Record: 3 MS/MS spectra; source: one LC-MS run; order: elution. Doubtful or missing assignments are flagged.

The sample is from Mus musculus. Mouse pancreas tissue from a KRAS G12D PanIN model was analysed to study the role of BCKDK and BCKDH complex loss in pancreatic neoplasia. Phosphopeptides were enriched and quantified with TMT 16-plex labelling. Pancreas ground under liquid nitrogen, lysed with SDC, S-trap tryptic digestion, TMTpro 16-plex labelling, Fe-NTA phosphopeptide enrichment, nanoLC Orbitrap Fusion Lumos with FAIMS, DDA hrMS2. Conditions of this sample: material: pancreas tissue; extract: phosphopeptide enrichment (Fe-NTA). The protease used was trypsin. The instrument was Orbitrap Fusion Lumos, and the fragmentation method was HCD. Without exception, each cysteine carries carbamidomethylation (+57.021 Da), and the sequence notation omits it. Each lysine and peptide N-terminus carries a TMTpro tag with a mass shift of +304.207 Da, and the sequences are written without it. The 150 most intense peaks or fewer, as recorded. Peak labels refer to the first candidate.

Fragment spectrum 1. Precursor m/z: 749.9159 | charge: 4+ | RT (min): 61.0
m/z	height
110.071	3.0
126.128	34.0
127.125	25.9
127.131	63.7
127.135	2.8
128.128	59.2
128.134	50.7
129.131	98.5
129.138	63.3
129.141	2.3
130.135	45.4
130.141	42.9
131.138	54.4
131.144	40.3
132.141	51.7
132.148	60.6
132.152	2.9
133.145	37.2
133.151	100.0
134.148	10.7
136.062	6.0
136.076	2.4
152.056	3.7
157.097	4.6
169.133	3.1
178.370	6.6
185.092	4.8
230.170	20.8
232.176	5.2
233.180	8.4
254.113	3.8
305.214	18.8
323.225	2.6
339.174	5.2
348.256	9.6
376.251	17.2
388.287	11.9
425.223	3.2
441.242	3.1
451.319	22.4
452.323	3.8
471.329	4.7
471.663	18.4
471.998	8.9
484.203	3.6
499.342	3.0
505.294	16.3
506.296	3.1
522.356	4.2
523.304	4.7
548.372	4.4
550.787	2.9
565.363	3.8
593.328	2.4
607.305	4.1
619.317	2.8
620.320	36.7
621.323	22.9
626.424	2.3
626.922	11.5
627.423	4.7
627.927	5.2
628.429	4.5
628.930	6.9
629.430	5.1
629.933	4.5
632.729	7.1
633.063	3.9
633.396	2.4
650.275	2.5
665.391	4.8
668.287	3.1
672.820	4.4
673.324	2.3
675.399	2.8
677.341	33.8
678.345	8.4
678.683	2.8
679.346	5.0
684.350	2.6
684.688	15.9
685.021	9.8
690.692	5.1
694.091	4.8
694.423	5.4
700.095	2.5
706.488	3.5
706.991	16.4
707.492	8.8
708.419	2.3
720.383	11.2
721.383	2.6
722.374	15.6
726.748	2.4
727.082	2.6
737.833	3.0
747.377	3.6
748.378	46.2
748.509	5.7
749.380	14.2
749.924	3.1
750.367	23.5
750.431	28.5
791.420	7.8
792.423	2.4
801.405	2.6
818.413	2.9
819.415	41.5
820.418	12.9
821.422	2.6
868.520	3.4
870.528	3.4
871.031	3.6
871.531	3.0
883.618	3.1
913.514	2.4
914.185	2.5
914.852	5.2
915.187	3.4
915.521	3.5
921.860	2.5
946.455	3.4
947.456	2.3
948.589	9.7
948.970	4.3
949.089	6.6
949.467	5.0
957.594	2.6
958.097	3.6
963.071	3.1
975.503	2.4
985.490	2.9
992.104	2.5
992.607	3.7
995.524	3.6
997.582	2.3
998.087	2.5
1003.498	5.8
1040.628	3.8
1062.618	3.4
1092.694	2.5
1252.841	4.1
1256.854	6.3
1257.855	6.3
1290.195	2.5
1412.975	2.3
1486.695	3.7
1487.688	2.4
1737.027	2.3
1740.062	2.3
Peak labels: 451.319 -> y1, 883.618 -> y2, 1412.975 -> y4, 706.991 -> y4²⁺, 471.663 -> y4³⁺, 997.582 -> y9²⁺, 665.391 -> y9³⁺, 726.748 -> y11³⁺, 376.251 -> b1, 505.294 -> b2, 620.320 -> b3, 677.341 -> b4, 819.415 -> b6, 1003.498 -> b8, 948.589 -> y9-H3PO4²⁺, 992.104 -> y10-H3PO4²⁺, 1040.628 -> y11-H3PO4²⁺, 801.405 -> b6-H2O, 985.490 -> b8-H2O, 1486.695 -> b13-H3PO4, 348.256 -> a1, 791.420 -> a6, 975.503 -> a8, 157.097 -> internal PS-CO, 185.092 -> internal PS, 305.214 -> whole tag, 126.128 -> reporter ion, 127.125 -> reporter ion, 127.131 -> reporter ion, 127.135 -> reporter ion, 128.128 -> reporter ion, 128.134 -> reporter ion, 129.131 -> reporter ion, 129.138 -> reporter ion, 129.141 -> reporter ion, 130.135 -> reporter ion, 130.141 -> reporter ion, 131.138 -> reporter ion, 131.144 -> reporter ion, 132.141 -> reporter ion, 132.148 -> reporter ion, 132.152 -> reporter ion, 133.145 -> reporter ion, 133.151 -> reporter ion, 134.148 -> reporter ion, 452.323 -> y1+i, 471.998 -> y4³⁺+i, 506.296 -> b2+i, 621.323 -> b3+i, 678.345 -> b4+i, 679.346 -> b4+2i, 707.492 -> y4²⁺+i, 727.082 -> y11³⁺+i, 792.423 -> a6+i, 820.418 -> b6+i, 821.422 -> b6+2i, 949.089 -> y9-H3PO4²⁺+i, 992.607 -> y10-H3PO4²⁺+i, 998.087 -> y9²⁺+i, 1487.688 -> b13-H3PO4+i
What it could be:
- AEDGAAPSPSSET[Phospho]PKKK, 45%
- AEDGAAPSPSS[Phospho]ETPKKK, 30%
- AEDGAAPSPS[Phospho]SETPKKK, 20%

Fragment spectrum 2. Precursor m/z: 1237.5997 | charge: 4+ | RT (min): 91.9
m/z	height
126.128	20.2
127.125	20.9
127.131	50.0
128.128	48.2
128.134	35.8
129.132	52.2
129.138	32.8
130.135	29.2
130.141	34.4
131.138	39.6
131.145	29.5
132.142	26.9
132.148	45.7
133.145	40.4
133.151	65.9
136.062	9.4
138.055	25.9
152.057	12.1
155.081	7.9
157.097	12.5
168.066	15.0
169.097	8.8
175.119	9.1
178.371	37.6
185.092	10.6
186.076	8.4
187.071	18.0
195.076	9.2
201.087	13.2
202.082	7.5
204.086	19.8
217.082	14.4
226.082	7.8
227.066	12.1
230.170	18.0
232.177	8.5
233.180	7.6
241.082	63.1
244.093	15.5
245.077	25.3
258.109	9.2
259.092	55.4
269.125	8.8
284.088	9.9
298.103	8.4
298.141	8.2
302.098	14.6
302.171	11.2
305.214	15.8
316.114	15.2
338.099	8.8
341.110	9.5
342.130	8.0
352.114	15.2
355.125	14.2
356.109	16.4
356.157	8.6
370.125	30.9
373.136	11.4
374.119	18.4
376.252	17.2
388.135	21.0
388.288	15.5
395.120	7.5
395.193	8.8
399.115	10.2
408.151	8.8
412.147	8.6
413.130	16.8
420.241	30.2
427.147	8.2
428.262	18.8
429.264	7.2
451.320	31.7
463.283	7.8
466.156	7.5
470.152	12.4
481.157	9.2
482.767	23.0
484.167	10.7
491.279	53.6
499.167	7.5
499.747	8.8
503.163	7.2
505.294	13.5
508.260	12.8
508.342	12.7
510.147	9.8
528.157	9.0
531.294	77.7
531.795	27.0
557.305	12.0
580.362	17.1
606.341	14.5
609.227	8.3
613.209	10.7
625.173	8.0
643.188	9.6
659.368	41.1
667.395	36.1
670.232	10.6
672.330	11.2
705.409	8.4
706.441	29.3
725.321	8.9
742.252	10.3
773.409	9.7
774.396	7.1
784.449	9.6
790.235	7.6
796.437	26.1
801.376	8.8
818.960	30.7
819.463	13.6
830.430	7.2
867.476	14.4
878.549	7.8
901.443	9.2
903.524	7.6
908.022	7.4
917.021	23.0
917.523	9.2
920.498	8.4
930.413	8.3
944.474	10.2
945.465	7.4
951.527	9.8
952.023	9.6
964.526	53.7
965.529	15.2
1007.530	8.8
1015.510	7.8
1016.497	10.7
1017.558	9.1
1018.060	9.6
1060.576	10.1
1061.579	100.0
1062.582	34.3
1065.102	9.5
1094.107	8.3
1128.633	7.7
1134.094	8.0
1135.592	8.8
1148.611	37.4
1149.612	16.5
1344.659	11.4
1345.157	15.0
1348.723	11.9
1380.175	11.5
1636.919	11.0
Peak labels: 451.320 -> y1, 580.362 -> y2, 667.395 -> y3, 796.437 -> y4, 867.476 -> y5, 964.526 -> y6, 482.767 -> y6²⁺, 1061.579 -> y7, 531.294 -> y7²⁺, 1148.611 -> y8, 1348.723 -> y10, 376.252 -> b1, 505.294 -> b2, 606.341 -> b3, 705.409 -> b4, 920.498 -> b6, 1007.530 -> b7, 1135.592 -> b8, 784.449 -> b9²⁺, 1636.919 -> b10-H3PO4, 818.960 -> b10-H3PO4²⁺, 917.021 -> b12-H3PO4²⁺, 1017.558 -> b14-H3PO4²⁺, 1344.659 -> b19-H3PO4²⁺, 1380.175 -> b20-H3PO4²⁺, 269.125 -> internal PGN, 298.141 -> internal PAE, 356.157 -> internal PGNS, 395.193 -> internal PPAE, 305.214 -> whole tag, 126.128 -> reporter ion, 127.125 -> reporter ion, 127.131 -> reporter ion, 128.128 -> reporter ion, 128.134 -> reporter ion, 129.132 -> reporter ion, 129.138 -> reporter ion, 130.135 -> reporter ion, 130.141 -> reporter ion, 131.138 -> reporter ion, 131.145 -> reporter ion, 132.142 -> reporter ion, 132.148 -> reporter ion, 133.145 -> reporter ion, 133.151 -> reporter ion, 531.795 -> y7²⁺+i, 819.463 -> b10-H3PO4²⁺+i, 917.523 -> b12-H3PO4²⁺+i, 965.529 -> y6+i, 1018.060 -> b14-H3PO4²⁺+i, 1062.582 -> y7+i, 1149.612 -> y8+i, 1345.157 -> b19-H3PO4²⁺+i
What it could be:
- AETVSQSQKS[Phospho]PVSNYSECDAPGNSNSSVSISPPAESEK, 98%
Elemental formula: C185[13C]21H332N49[15N]6O80PS | Explained intensity: 51% | Stretches of unproven order: S5-Q6, S10-V28, S29-I30

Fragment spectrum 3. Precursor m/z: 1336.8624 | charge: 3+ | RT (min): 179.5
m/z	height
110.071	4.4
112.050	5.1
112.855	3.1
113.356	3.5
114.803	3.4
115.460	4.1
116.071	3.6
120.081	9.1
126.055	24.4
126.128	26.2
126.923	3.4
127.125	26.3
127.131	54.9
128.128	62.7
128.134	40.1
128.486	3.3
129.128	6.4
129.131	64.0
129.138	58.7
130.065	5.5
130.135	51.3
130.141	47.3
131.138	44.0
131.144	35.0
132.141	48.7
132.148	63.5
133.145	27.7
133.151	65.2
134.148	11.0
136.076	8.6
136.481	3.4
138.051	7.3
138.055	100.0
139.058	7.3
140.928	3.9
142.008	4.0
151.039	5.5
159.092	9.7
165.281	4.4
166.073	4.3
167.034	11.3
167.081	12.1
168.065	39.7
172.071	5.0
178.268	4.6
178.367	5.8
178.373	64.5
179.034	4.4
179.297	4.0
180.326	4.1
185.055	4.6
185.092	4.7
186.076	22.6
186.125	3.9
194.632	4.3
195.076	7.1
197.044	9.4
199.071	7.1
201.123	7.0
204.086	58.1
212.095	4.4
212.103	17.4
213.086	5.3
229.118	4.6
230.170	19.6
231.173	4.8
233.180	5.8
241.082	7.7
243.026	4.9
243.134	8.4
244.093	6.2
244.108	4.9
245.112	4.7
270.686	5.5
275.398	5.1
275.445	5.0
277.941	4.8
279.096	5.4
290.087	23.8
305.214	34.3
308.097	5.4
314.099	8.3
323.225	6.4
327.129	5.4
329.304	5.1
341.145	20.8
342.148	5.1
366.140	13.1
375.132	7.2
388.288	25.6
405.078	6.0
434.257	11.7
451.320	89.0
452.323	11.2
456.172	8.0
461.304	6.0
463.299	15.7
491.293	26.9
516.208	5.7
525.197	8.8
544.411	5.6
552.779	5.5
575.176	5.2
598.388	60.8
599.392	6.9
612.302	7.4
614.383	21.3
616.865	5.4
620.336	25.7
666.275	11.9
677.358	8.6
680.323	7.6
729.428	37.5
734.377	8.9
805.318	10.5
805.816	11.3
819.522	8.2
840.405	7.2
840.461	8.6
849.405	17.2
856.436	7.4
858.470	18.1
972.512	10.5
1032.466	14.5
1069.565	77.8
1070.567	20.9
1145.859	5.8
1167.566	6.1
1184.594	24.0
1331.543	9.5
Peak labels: 451.320 -> y1, 598.388 -> y2, 729.428 -> y3, 858.470 -> y4, 972.512 -> y5, 1069.565 -> y6, 1184.594 -> y7, 491.293 -> b1, 620.336 -> b2, 677.358 -> b3, 734.377 -> b4, 849.405 -> b5, 840.461 -> y4-H2O, 1167.566 -> y7-NH3, 1032.466 -> b7-H3PO4, 463.299 -> a1, 244.093 -> internal EGG, 327.129 -> internal DPN, 341.145 -> internal PNE, 375.132 -> internal NEM, 456.172 -> internal DPNE, 120.081 -> imm. F, 136.076 -> imm. Y, 159.092 -> imm. W, 305.214 -> whole tag, 126.128 -> reporter ion, 127.125 -> reporter ion, 127.131 -> reporter ion, 128.128 -> reporter ion, 128.134 -> reporter ion, 129.128 -> reporter ion, 129.131 -> reporter ion, 129.138 -> reporter ion, 130.135 -> reporter ion, 130.141 -> reporter ion, 131.138 -> reporter ion, 131.144 -> reporter ion, 132.141 -> reporter ion, 132.148 -> reporter ion, 133.145 -> reporter ion, 133.151 -> reporter ion, 134.148 -> reporter ion, 342.148 -> internal PNE+i, 452.323 -> y1+i, 599.392 -> y2+i, 1070.567 -> y6+i
What it could be:
- WEGGDS[Phospho]NS[Phospho]DDYDLESDMSNGWDPNEMFK, 30%
- WEGGDS[Phospho]NSDDYDLES[Phospho]DMSNGWDPNEMFK, 15%
- WEGGDS[Phospho]NSDDYDLESDMS[Phospho]NGWDPNEMFK, 10%
- WEGGDS[Phospho]NSDDY[Phospho]DLESDMSNGWDPNEMFK, 10%